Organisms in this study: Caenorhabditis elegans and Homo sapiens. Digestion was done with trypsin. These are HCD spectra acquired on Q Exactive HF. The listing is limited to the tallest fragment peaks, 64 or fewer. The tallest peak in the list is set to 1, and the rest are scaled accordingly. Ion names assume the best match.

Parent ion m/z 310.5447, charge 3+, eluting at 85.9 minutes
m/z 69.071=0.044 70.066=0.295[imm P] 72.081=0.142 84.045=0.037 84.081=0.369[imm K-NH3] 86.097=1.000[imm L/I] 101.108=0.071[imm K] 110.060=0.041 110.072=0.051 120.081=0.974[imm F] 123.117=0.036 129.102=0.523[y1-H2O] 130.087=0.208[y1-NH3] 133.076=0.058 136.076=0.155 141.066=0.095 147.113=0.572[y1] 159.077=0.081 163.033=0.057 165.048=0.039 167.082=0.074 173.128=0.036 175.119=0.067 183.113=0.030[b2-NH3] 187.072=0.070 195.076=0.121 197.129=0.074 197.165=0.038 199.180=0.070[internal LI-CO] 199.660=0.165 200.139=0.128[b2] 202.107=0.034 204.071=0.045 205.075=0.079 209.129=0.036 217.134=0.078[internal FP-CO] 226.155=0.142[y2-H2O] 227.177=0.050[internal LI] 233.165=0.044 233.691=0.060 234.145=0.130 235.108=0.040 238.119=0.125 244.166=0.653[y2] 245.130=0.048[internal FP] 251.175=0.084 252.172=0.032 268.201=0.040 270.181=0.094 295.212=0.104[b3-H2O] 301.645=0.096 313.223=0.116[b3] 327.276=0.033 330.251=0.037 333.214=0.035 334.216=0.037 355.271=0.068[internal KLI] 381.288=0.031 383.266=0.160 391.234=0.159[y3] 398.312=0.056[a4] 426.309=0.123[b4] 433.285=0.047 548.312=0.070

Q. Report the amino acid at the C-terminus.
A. It is lysine (K).

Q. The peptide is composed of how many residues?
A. Length: 8 residues.

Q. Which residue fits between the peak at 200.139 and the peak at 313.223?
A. The gap is 113.084, which matches leucine or isoleucine (L/I), residue mass 113.084.

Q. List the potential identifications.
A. AKLILFPK
How sure: confident, 99%

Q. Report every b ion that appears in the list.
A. b2, b3 and b4.

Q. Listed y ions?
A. y1, y2 and y3.

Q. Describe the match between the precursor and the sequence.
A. The theoretical value, m/z 310.5443, yields a relative error of +1.4 ppm.

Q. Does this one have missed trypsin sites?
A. Total missed: 1 (after K2).